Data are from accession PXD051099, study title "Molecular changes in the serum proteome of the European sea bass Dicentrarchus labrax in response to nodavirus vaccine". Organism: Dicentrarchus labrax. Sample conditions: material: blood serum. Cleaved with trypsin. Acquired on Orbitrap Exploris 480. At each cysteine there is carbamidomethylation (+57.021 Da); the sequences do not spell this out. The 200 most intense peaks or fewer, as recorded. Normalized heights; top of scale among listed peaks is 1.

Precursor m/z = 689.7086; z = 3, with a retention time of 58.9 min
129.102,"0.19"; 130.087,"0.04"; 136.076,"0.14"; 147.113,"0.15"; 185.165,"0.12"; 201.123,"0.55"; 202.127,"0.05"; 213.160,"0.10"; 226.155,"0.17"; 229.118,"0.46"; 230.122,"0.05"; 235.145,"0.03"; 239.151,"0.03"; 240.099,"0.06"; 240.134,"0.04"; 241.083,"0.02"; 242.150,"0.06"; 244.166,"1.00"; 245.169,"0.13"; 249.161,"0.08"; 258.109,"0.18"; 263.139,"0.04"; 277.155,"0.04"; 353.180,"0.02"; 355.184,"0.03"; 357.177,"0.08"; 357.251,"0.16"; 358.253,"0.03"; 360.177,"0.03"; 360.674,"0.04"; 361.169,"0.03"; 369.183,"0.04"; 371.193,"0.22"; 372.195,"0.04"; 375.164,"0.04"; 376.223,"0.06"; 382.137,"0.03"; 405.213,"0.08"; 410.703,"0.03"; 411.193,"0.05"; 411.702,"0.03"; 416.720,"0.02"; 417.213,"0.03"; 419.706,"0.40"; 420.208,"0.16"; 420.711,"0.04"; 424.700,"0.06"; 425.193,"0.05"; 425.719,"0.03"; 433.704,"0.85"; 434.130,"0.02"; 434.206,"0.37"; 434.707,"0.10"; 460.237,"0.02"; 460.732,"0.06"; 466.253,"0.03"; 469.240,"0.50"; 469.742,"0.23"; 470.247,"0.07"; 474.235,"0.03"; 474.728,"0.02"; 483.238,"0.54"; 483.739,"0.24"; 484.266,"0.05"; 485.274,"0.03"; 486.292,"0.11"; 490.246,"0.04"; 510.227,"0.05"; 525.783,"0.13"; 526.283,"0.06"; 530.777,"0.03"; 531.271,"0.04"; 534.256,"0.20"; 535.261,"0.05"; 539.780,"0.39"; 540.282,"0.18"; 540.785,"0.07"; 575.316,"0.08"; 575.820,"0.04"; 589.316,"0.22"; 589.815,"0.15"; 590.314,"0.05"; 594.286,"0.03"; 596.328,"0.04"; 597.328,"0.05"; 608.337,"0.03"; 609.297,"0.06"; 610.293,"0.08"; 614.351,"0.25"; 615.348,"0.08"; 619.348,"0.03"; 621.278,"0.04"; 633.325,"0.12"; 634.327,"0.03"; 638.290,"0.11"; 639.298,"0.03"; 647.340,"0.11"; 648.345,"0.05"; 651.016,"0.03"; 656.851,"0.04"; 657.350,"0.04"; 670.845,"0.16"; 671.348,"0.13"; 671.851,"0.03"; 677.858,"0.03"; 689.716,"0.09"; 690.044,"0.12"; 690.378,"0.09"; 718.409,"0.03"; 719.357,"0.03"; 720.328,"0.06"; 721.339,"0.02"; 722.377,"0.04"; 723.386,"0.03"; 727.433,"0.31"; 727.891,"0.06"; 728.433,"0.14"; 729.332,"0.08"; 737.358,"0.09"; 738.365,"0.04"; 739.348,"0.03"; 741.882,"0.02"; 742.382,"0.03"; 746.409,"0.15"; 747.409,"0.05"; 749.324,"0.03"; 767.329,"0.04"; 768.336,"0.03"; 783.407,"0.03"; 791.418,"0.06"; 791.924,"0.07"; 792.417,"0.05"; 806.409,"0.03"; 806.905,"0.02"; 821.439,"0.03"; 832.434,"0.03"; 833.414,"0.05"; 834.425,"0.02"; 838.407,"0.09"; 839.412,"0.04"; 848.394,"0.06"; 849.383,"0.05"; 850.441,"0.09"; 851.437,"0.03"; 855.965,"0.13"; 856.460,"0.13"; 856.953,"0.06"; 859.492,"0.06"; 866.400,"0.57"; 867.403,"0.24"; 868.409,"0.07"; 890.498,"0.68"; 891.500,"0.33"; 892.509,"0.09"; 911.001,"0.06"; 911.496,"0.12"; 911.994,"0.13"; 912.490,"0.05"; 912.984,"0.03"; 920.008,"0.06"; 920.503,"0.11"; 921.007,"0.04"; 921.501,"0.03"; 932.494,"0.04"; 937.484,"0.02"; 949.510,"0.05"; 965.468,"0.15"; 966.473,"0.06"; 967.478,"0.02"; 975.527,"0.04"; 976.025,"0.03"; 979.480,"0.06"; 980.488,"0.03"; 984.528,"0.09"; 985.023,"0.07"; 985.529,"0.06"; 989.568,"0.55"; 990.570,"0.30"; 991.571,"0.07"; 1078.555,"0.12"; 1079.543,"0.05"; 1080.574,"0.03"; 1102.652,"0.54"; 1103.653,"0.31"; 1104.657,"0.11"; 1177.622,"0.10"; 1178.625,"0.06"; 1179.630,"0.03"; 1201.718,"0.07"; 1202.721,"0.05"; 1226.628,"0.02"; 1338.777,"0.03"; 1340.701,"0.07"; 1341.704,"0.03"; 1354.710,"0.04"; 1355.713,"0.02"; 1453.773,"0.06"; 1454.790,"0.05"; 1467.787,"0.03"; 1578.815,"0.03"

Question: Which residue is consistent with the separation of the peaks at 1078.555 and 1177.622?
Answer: Delta = 99.067; match: valine (V) (residue mass 99.068).

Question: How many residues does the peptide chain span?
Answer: It contains 17 residues.

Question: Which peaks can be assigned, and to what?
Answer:
- y1-H2O, 129.102
- y1-NH3, 130.087
- Imm-Y, 136.076
- y1, 147.113
- internal VL-CO, 185.165
- a2, 201.123
- a2 isotope, 202.127
- internal VL, 213.160
- y2-H2O, 226.155
- b2, 229.118
- b2 isotope, 230.122
- internal VY-CO, 235.145
- internal EQ-H2O, 240.099
- internal IQ, 242.150
- y2, 244.166
- y2 isotope, 245.169
- internal YI-CO, 249.161
- internal EQ, 258.109
- internal VY, 263.139
- internal YI, 277.155
- internal IQE-H2O, 353.180
- b3, 357.177
- y3, 357.251
- y3 isotope, 358.253
- internal IQE, 371.193
- internal IQE isotope, 372.195
- internal LVY, 376.223
- internal EDH, 382.137
- internal YIQ, 405.213
- b7-H2O 2+, 424.700
- b7-NH3 2+, 425.193
- b7 2+, 433.704
- b7 2+ isotope, 434.206
- b7 2+ 2nd isotope, 434.707
- b8-H2O 2+, 474.235
- b8-NH3 2+, 474.728
- b8 2+, 483.238
- b8 2+ isotope, 483.739
- y4, 486.292
- b9-H2O 2+, 530.777
- b9-NH3 2+, 531.271
- internal YIQE, 534.256
- internal YIQE isotope, 535.261
- b9 2+, 539.780
- b9 2+ isotope, 540.282
- b9 2+ 2nd isotope, 540.785
- b10 2+, 589.316
- b10 2+ isotope, 589.815
- b10 2+ 2nd isotope, 590.314
- y5-NH3, 597.328
- y5, 614.351
- b11 2+, 670.845
- b11 2+ isotope, 671.348
- b11 2+ 2nd isotope, 671.851
- y6, 727.433
- y6 isotope, 728.433
- y13-NH3 2+, 783.407
- b13 2+, 791.418
- y13 2+, 791.924
- a7, 838.407
- a7 isotope, 839.412
- b7-H2O, 848.394
- b7, 866.400
- b7 isotope, 867.403
- b7 2nd isotope, 868.409
- y7, 890.498
- y7 isotope, 891.500
- y7 2nd isotope, 892.509
- y15-H2O 2+, 911.001
- y15-NH3 2+, 911.496
- y15-NH3 2+ isotope, 911.994
- y15-NH3 2+ 2nd isotope, 912.490
- y15 2+, 920.008
- y15 2+ isotope, 920.503
- y15 2+ 2nd isotope, 921.007
- y15 2+ 3rd isotope, 921.501
- b8, 965.468
- b8 isotope, 966.473
- b8 2nd isotope, 967.478
- y16-H2O 2+, 975.527
- y16-H2O 2+ isotope, 976.025
- y16 2+, 984.528
- y16 2+ isotope, 985.023
- y16 2+ 2nd isotope, 985.529
- y8, 989.568
- y8 isotope, 990.570
- y8 2nd isotope, 991.571
- b9, 1078.555
- y9, 1102.652
- y9 isotope, 1103.653
- y9 2nd isotope, 1104.657
- b10, 1177.622
- b10 isotope, 1178.625
- b10 2nd isotope, 1179.630
- y10, 1201.718
- y10 isotope, 1202.721
- y11, 1338.777
- b12, 1453.773

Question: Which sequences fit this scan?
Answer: VEQKEDHVLVYIQELPK (very strong, 99%)

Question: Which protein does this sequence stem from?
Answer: Alpha-2-macroglobulin (LOC127362165, A0A8P4G730), residues 1397 to 1413; the same sequence is also encoded elsewhere (other genes: 9).